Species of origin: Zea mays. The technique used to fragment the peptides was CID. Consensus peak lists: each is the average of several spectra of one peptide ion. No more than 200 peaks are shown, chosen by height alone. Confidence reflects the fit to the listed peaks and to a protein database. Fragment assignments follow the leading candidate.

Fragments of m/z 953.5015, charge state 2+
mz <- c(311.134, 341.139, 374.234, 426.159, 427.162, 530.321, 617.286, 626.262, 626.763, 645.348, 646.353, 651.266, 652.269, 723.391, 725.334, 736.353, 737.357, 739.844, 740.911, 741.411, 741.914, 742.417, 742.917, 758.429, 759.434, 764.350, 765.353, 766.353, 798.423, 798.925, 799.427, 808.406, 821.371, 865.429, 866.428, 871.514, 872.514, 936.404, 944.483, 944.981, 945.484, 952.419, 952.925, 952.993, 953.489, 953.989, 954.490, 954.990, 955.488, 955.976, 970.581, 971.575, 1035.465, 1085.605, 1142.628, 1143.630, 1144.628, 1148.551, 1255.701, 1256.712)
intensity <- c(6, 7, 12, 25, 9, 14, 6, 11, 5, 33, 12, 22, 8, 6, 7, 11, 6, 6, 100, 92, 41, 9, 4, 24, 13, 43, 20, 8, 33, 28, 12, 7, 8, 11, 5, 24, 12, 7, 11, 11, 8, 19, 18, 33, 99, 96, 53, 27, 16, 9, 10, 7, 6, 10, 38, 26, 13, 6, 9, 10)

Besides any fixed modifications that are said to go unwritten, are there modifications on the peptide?
No, none to report.

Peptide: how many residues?
The peptide has 17 residues.

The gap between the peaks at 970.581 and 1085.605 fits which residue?
A difference of 115.024 is observed; it matches aspartate (D), residue mass 115.027.

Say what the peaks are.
[(311.134, "b2"), (341.139, "internal-DPQ"), (374.234, "y3"), (426.159, "b3"), (427.162, "b3 13C"), (530.321, "y5"), (645.348, "y6"), (646.353, "y6 13C"), (651.266, "b5"), (652.269, "b5 13C"), (736.353, "a6"), (737.357, "a6 13C"), (740.911, "y14^2"), (741.411, "y14^2 13C"), (741.914, "y14^2 13C2"), (742.417, "y14^2 13C3"), (758.429, "y7"), (759.434, "y7 13C"), (764.350, "b6"), (765.353, "b6 13C"), (766.353, "b6 13C2"), (798.423, "y15^2"), (798.925, "y15^2 13C"), (799.427, "y15^2 13C2"), (821.371, "b7"), (871.514, "y8"), (872.514, "y8 13C"), (936.404, "b8"), (944.483, "precursor-H2O^2"), (944.981, "precursor-H2O^2 13C"), (945.484, "precursor-H2O^2 13C2"), (953.489, "precursor^2"), (953.989, "precursor^2 13C"), (954.490, "precursor^2 13C2"), (954.990, "precursor^2 13C3"), (970.581, "y9"), (971.575, "y9 13C"), (1035.465, "b9"), (1085.605, "y10"), (1142.628, "y11"), (1143.630, "y11 13C"), (1144.628, "y11 13C2"), (1148.551, "b10"), (1255.701, "y12"), (1256.712, "y12 13C")]

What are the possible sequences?
FYDPQLGDVLIDGVNLK (99%)